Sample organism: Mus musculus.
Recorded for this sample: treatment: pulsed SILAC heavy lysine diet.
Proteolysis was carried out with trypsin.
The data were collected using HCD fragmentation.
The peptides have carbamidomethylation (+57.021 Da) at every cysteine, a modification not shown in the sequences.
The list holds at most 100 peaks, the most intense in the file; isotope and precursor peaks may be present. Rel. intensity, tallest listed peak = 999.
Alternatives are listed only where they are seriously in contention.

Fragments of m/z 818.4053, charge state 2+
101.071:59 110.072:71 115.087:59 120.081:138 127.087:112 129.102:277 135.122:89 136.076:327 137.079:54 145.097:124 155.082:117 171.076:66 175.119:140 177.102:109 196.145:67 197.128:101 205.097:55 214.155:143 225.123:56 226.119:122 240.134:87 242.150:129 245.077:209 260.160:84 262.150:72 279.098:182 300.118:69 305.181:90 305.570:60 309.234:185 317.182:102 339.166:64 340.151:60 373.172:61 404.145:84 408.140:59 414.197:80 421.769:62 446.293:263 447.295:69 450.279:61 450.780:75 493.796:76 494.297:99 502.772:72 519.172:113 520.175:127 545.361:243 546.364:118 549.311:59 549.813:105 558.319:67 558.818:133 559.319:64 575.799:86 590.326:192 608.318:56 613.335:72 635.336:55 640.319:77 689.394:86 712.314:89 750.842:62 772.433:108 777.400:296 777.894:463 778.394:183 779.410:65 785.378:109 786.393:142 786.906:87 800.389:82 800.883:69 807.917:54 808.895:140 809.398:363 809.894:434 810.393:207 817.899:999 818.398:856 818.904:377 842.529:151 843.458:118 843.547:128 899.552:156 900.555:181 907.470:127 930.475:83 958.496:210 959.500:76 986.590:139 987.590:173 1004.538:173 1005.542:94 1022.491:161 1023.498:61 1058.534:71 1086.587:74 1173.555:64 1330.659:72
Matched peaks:
| m/z | ion |
|---|---|
| 101.07 | a1 |
| 175.12 | y1 |
| 214.16 | a2 |
| 225.12 | b2-NH3 |
| 242.15 | b2 |
| 262.15 | y2 |
| 339.17 | b3-H2O |
| 340.15 | b3-NH3 |
| 373.17 | int DEK |
| 575.80 | y10++ |
| 590.33 | y5 |
| 608.32 | y11-CH4SO++ |
| 640.32 | y11++ |
| 689.39 | y6 |
| 712.31 | b6-NH3 |
| 772.43 | y7-CH4SO |
| 809.40 | prec-H2O++ |
| 809.89 | prec-NH3++ |
| 810.39 | prec-NH3++ M+1 |
| 818.40 | prec++ |
| 818.90 | prec++ M+1 |
| 907.47 | y8 |
| 958.50 | y9-CH4SO |
| 959.50 | y9-CH4SO M+1 |
| 1022.49 | y9 |
| 1023.50 | y9 M+1 |
| 1086.59 | y10-CH4SO |
| 1330.66 | y12-CH4SO |
Peptide call: QLDEKDAM[+15.9949]VSQLSR
Assignment confidence: very high, 99%
Calculated monoisotopic mass: 1634.7934 Da | Mass error: +1.6 ppm | Protein match: Myosin-4 (Myh4, Q5SX39) | Position in protein: 1294-1307 | Protein's organism: Mus musculus | Precursor neutral mass: 1634.796 Da | Order not shown by the fragments: Q1-L2, A7-M8, S10-L12